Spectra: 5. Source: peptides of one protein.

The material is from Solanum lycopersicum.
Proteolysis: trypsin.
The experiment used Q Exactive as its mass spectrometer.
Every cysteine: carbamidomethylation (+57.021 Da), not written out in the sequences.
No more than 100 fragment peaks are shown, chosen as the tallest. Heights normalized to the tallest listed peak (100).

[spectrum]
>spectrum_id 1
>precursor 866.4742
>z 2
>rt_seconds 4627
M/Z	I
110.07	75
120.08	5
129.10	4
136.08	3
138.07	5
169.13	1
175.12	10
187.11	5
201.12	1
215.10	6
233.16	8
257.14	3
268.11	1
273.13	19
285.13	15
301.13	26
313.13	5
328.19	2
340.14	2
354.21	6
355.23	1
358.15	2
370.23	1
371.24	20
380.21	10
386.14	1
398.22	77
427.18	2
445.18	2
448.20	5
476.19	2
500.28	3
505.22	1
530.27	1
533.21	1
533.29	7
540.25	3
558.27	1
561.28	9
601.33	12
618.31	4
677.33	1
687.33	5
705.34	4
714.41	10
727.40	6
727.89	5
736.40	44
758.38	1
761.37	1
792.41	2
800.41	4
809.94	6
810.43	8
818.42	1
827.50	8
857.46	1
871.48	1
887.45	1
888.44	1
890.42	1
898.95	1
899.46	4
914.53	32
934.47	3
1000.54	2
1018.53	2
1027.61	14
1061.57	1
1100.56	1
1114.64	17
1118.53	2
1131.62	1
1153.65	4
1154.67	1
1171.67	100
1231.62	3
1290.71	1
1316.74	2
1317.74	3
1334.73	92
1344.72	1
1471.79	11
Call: IFHYGSISLITEPVR [0.99]
Peak identities: 110.07 [imm(H)] | 120.08 [imm(F)] | 136.08 [imm(Y)] | 175.12 [y1] | 201.12 [int(SI)] | 233.16 [a2] | 257.14 [int(FH-CO)] | 273.13 [int(HY-CO)] | 285.13 [int(FH)] | 301.13 [int(HY)] | 354.21 [y3-NH3] | 358.15 [int(HYG)] | 370.23 [a3] | 371.24 [y3] | 380.21 [b3-H2O] | 398.22 [b3] | 445.18 [int(HYGS)] | 448.20 [int(FHY)] | 500.28 [y4] | 505.22 [int(FHYG)] | 533.29 [a4] | 561.28 [b4] | 601.33 [y5] | 618.31 [b5] | 687.33 [b6-H2O] | 705.34 [b6] | 714.41 [y6] | 727.40 [y13-H2O++] | 727.89 [y13-NH3++] | 736.40 [y13++] | 800.41 [b7-H2O] | 809.94 [y14++] | 810.43 [y14++ iso1] | 818.42 [b7] | 827.50 [y7] | 857.46 [p-H2O++] | 914.53 [y8] | 1018.53 [b9] | 1027.61 [y9] | 1114.64 [y10] | 1131.62 [b10] | 1153.65 [y11-H2O] | 1171.67 [y11] | 1334.73 [y12] | 1471.79 [y13]

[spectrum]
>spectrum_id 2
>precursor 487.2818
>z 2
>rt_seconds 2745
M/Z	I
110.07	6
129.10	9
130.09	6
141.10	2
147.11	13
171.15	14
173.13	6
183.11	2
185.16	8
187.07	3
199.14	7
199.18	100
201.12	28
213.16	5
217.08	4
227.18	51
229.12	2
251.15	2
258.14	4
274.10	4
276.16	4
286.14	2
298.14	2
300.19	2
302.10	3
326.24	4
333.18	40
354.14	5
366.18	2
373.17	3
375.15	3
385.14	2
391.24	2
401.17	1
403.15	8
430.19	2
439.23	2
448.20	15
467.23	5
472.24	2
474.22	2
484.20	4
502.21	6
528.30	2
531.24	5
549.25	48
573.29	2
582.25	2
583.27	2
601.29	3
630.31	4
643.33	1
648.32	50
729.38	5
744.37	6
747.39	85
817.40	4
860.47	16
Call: LLVVTDGEK [0.99]
Peak identities: 129.10 [y1-H2O] | 130.09 [y1-NH3] | 147.11 [y1] | 171.15 [int(VV-CO)] | 173.13 [int(VT-CO)] | 183.11 [int(VT-H2O)] | 185.16 [int(LV-CO)] | 187.07 [int(GE)] | 199.14 [int(VV)] | 199.18 [a2] | 201.12 [int(VT)] | 213.16 [int(LV)] | 217.08 [int(TD)] | 227.18 [b2] | 258.14 [y2-H2O] | 274.10 [int(TDG)] | 276.16 [y2] | 300.19 [int(VVT)] | 302.10 [int(DGE)] | 326.24 [b3] | 333.18 [y3] | 373.17 [int(VTDG)] | 403.15 [int(TDGE)] | 430.19 [y4-H2O] | 448.20 [y4] | 531.24 [y5-H2O] | 549.25 [y5] | 630.31 [y6-H2O] | 648.32 [y6] | 729.38 [y7-H2O] | 747.39 [y7] | 860.47 [y8]

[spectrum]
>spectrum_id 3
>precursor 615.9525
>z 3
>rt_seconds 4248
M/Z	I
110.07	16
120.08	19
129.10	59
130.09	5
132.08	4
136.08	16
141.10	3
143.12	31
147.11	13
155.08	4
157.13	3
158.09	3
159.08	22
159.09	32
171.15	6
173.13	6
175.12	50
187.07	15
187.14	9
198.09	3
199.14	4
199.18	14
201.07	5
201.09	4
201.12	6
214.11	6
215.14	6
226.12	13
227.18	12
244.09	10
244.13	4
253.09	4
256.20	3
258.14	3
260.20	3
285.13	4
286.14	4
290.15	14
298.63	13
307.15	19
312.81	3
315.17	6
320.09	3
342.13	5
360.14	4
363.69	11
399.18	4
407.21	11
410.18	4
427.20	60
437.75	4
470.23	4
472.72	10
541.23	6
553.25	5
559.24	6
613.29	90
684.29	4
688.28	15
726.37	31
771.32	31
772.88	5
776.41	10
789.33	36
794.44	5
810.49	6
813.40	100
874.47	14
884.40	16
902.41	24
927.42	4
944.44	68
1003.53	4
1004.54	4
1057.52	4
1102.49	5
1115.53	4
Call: DADKEETIMSLWHDR [0.99]
Peak identities: 110.07 [imm(H)] | 158.09 [y1-NH3] | 159.08 [a2] | 159.09 [imm(W)] | 173.13 [int(SL-CO)] | 175.12 [y1] | 187.07 [b2] | 187.14 [int(TI-CO)] | 201.12 [int(SL)] | 214.11 [y3++] | 215.14 [int(TI)] | 253.09 [int(HD)] | 258.14 [int(KE)] | 290.15 [y2] | 298.63 [y4-NH3++] | 307.15 [y4++] | 315.17 [int(ADK)] | 342.13 [int(EET-H2O)] | 360.14 [int(EET)] | 363.69 [y5++] | 407.21 [y6++] | 410.18 [y3-NH3] | 427.20 [y3] | 472.72 [y7++] | 541.23 [b5-H2O] | 559.24 [b5] | 613.29 [y4] | 688.28 [b6] | 726.37 [y5] | 771.32 [b7-H2O] | 772.88 [y12++] | 789.33 [b7] | 813.40 [y6] | 884.40 [b8-H2O] | 902.41 [b8] | 927.42 [y7-NH3] | 944.44 [y7] | 1057.52 [y8]

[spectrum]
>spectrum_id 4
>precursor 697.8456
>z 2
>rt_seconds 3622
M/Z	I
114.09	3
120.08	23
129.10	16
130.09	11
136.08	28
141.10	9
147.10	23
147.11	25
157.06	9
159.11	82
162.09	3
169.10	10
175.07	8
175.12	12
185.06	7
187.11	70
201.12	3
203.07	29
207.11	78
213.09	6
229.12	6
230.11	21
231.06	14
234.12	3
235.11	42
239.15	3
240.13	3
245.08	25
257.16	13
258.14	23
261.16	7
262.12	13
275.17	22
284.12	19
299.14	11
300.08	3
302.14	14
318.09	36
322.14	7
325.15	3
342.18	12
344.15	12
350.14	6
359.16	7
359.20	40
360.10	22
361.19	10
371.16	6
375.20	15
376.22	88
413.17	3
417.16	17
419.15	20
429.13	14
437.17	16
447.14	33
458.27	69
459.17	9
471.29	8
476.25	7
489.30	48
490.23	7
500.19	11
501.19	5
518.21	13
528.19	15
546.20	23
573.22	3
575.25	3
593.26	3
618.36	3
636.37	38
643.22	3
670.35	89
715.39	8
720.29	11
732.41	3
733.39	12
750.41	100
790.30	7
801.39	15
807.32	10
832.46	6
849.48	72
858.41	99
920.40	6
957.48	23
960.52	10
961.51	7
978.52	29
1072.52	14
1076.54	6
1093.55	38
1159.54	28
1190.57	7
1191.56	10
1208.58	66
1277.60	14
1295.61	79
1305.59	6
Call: VSDDEVNFLTQK [0.99]
Peak identities: 120.08 [imm(F)] | 129.10 [y1-H2O] | 130.09 [y1-NH3] | 147.11 [y1] | 159.11 [a2] | 169.10 [b2-H2O] | 175.07 [int(SD-CO)] | 185.06 [int(SD-H2O)] | 187.11 [b2] | 201.12 [int(EV-CO)] | 203.07 [int(SD)] | 229.12 [int(EV)] | 230.11 [int(TQ)] | 231.06 [int(DD)] | 234.12 [int(NF-CO)] | 245.08 [int(DE)] | 257.16 [y2-H2O] | 258.14 [y2-NH3] | 261.16 [int(FL)] | 262.12 [int(NF)] | 275.17 [y2] | 284.12 [b3-H2O] | 300.08 [int(SDD-H2O)] | 302.14 [b3] | 318.09 [int(SDD)] | 344.15 [int(DEV)] | 360.10 [int(DDE)] | 361.19 [int(VNF)] | 375.20 [int(NFL)] | 376.22 [y3] | 417.16 [b4] | 447.14 [int(SDDE)] | 459.17 [int(DDEV)] | 471.29 [y4-H2O] | 476.25 [int(NFLT)] | 489.30 [y4] | 490.23 [int(EVNF)] | 518.21 [a5] | 528.19 [b5-H2O] | 546.20 [b5] | 618.36 [y5-H2O] | 636.37 [y5] | 733.39 [y6-NH3] | 750.41 [y6] | 832.46 [y7-NH3] | 849.48 [y7] | 960.52 [y8-H2O] | 978.52 [y8] | 1093.55 [y9] | 1190.57 [y10-H2O] | 1191.56 [y10-NH3] | 1208.58 [y10] | 1277.60 [y11-H2O] | 1295.61 [y11]

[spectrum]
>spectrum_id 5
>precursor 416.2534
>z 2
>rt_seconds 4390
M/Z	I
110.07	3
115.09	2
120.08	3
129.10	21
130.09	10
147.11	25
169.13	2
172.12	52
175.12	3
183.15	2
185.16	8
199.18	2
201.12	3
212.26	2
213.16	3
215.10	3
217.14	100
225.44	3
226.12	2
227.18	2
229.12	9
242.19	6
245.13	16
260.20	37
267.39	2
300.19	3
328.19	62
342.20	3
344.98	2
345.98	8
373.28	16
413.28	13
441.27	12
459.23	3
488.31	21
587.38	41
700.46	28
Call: MLVDILK [0.99]
Peak identities: 129.10 [y1-H2O] | 130.09 [y1-NH3] | 147.11 [y1] | 185.16 [int(LV-CO)] | 199.18 [int(IL-CO)] | 201.12 [int(DI-CO)] | 213.16 [int(LV)] | 215.10 [int(VD)] | 217.14 [a2] | 227.18 [int(IL)] | 229.12 [int(DI)] | 242.19 [y2-H2O] | 245.13 [b2] | 260.20 [y2] | 328.19 [int(LVD)] | 342.20 [int(DIL)] | 373.28 [y3] | 441.27 [int(LVDI)] | 459.23 [b4] | 488.31 [y4] | 587.38 [y5] | 700.46 [y6]

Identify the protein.
Fructokinase-2 (LOC101261091, A0A3Q7IVX9).

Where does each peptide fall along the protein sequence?
MLVDILK (68-74), IFHYGSISLITEPVR (133-147), VSDDEVNFLTQK (197-208), DADKEETIMSLWHDR (209-223), LLVVTDGEK (226-234).

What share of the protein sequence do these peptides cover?
Sequence coverage is 18% (58 of 325 residues).